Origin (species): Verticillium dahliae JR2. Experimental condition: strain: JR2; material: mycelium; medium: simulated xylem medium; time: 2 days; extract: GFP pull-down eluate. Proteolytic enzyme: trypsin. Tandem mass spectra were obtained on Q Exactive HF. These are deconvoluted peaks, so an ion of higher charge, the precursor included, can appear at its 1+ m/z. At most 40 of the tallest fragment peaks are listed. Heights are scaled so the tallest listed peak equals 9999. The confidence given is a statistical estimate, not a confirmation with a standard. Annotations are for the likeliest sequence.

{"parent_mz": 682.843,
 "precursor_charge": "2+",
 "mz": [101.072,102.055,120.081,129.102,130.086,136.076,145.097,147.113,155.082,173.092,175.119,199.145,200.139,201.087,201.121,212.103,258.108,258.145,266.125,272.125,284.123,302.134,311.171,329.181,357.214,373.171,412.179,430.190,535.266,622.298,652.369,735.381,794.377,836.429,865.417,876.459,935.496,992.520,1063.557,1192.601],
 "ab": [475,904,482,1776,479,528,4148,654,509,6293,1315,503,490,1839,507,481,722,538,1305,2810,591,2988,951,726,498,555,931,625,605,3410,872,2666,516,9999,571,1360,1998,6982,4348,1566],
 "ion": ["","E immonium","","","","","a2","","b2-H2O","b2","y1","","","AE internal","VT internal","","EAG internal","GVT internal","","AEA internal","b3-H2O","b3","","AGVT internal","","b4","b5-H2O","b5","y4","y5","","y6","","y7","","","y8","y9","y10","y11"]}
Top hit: TAEAGVTLSC[Carbamidomethyl]TVR - 99%
Modified residues: carbamidomethylation on C10; Formula: C55H97N17O21S; Bonds covered: 9 of 12; Protein: Gamma interferon inducible lysosomal thiol reductase (BJF96_g8828, A0A2J8F0N3); Protein positions: 263-275; Species: Verticillium dahliae; Neutral mass: 1363.671 Da; Residues whose order the peaks leave open: T1-A2, C10-V12